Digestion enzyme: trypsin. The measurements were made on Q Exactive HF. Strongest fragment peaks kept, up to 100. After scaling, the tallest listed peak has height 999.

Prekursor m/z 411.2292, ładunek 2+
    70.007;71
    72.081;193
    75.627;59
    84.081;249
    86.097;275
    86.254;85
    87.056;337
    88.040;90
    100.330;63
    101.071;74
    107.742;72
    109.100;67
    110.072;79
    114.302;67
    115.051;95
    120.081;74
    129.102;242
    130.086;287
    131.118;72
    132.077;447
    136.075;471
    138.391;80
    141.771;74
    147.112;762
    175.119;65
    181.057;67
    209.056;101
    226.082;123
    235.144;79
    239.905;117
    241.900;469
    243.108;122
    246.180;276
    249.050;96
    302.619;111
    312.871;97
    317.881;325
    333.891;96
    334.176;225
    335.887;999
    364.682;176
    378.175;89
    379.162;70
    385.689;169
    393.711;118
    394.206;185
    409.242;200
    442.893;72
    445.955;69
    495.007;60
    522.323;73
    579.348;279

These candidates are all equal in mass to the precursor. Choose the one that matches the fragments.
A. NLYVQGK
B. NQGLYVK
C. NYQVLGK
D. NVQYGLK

Option B, NQGLYVK.

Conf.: confident, 99%
Fragment ions: V immonium 72.081; K-NH3 immonium 84.081; L/I immonium 86.097; a1 87.056; Q immonium 101.071; y1-H2O 129.102; y1-NH3 130.086; Y immonium 136.075; y1 147.112; b2-NH3 226.082; b2 243.108; y2 246.180; int(GLY) 334.176; y3 409.242; y4 522.323; y5 579.348